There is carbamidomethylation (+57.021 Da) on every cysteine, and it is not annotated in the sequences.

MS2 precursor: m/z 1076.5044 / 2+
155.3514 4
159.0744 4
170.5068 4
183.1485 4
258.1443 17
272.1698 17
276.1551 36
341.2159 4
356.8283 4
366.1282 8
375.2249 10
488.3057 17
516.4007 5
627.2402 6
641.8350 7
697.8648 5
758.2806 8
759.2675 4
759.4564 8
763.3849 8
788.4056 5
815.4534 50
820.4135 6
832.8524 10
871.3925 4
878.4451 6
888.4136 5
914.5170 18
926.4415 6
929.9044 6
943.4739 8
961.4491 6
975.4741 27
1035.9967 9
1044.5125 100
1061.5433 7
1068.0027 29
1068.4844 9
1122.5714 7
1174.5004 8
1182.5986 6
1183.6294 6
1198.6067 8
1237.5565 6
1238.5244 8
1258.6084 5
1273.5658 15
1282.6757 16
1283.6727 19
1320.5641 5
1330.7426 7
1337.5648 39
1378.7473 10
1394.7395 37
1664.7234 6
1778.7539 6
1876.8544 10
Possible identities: {"SDYFNMPVHM(ox)VPTELVEK": "firm"}
PTMs: oxidation on M10
Elemental formula: C96H146N22O30S2
Monoisotopic mass: 2151.0017 Da
Intensity explained: 69%
Bond coverage: 12 of 17
Measured neutral mass: 2150.994 Da
Order not shown by the fragments: S1-D2, P7-V8, P12-E14, E17-K18
Matched peaks: 258.1443: y2-H2O, 276.1551: y2, 366.1282: b3, 375.2249: y3, 488.3057: y4, 627.2402: b5, 697.8648: y12^2+, 758.2806: b6, 763.3849: y13^2+, 815.4534: y7, 820.4135: y14^2+, 832.8524: b14^2+, 914.5170: y8, 943.4739: y16-CH4SO^2+, 975.4741: y16^2+, 1044.5125: y9-NH3, 1061.5433: y9, 1068.0027: prec-NH3^2+, 1174.5004: b10-CH4SO, 1198.6067: y10, 1273.5658: b11-CH4SO, 1337.5648: b11, 1394.7395: y12, 1664.7234: b14, 1876.8544: b16

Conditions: Species of origin: Homo sapiens. Recorded for this sample: strain: U2OS; treatment: hydroxyurea; time: 24 h; extract: His10-SUMO-2 conjugate purification (denaturing). Protease used: trypsin. Fragmentation method: HCD.